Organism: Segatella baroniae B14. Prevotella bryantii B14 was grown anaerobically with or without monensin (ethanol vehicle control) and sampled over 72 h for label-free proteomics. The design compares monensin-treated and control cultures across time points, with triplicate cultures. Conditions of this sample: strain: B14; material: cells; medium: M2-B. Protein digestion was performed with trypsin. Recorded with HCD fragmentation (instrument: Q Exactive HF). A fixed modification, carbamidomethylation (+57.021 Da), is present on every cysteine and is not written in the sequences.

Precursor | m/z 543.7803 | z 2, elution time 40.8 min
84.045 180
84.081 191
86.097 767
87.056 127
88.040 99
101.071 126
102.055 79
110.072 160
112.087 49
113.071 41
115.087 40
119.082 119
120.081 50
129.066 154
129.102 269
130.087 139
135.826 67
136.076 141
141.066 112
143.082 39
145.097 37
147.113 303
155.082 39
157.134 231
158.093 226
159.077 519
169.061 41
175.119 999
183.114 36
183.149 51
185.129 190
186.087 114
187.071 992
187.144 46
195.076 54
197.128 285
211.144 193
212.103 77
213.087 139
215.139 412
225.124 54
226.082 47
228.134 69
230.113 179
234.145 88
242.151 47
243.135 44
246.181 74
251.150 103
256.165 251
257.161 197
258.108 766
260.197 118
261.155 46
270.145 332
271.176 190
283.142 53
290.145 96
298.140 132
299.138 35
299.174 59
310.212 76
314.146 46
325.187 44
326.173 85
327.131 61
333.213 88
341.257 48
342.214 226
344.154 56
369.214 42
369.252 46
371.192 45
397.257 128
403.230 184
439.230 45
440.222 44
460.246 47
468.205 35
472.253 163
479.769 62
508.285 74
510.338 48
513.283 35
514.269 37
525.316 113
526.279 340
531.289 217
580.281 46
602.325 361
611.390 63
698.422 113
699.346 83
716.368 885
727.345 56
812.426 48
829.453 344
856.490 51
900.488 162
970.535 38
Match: DAALNAQIDR
Match confidence: 99%
Modified residues: none
Chemical formula: C44H75N15O17
Monoisotopic mass: 1085.5465 Da
Protein: Putative peptidase, M23/M37 family (PBR_2358, D8DU83)
Stretches of unproven order: D1-A2
Ions assigned: Q-NH3 immonium = 84.045, L/I immonium = 86.097, N immonium = 87.056, a1 = 88.040, Q immonium = 101.071, R-NH3 immonium = 112.087, int AA-CO = 115.087, int AA = 143.082, int AL-CO = 157.134, y1-NH3 = 158.093, a2 = 159.077, b2-H2O = 169.061, y1 = 175.119, int AL = 185.129, int NA = 186.087, b2 = 187.071, int LN = 228.134, a3 = 230.113, int QI = 242.151, int AAL = 256.165, b3 = 258.108, y2 = 290.145, int ALN = 299.174, int NAQ = 314.146, b4 = 371.192, y3 = 403.230, b5-NH3 = 468.205, y4-H2O = 513.283, y4 = 531.289, y5 = 602.325, y6-NH3 = 699.346, y6 = 716.368, y7-NH3 = 812.426, y7 = 829.453, y8 = 900.488